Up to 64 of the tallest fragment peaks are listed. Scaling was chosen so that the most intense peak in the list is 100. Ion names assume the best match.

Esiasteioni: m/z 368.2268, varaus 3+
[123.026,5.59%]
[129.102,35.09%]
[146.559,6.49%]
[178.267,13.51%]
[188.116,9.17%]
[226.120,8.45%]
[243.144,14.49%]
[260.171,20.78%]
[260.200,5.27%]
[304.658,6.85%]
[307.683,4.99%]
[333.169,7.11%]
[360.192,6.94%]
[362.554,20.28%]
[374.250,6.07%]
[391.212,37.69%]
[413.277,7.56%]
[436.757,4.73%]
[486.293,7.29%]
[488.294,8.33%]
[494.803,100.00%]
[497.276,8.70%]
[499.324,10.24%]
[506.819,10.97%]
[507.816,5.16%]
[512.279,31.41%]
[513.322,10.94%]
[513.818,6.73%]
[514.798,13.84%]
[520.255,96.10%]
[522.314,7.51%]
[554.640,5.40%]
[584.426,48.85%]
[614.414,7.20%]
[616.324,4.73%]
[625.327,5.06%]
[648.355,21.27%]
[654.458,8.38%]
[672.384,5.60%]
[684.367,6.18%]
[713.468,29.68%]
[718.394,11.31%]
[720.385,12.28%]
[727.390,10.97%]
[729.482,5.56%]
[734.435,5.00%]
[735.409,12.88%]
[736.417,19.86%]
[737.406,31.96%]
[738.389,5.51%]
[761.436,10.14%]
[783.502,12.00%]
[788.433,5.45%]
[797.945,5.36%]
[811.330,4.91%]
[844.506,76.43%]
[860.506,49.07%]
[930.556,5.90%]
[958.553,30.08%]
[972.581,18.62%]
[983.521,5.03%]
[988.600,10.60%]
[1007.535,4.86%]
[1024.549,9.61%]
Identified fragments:
- 226.120: b2-17
- 243.144: b2
- 260.171: c2
- 260.200: y2
- 362.554: prec-17^3
- 391.212: c3
- 486.293: b8^2
- 494.803: c8^2
- 520.255: c4
- 584.426: z5
- 648.355: c5
- 713.468: z6
- 727.390: b6-17
- 729.482: y6
- 761.436: c6
- 844.506: z7
- 860.506: c7
- 958.553: z8
- 988.600: c8
Peptide call: KNMEKLVKL
Chance of being right: 0.99
Modified residues: none; Theoretical neutral mass: 1101.6580 Da; Precursor error: +0.5 ppm; Explained intensity: 58%; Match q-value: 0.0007; From protein: Fanconi anemia group I protein (FANCI, Q9NVI1); Stretches of unproven order: none

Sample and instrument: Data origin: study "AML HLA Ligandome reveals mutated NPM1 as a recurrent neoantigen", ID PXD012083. Source species: Homo sapiens. Take into account that no protease digestion was applied to these peptides. The fragmentation method was EThcD.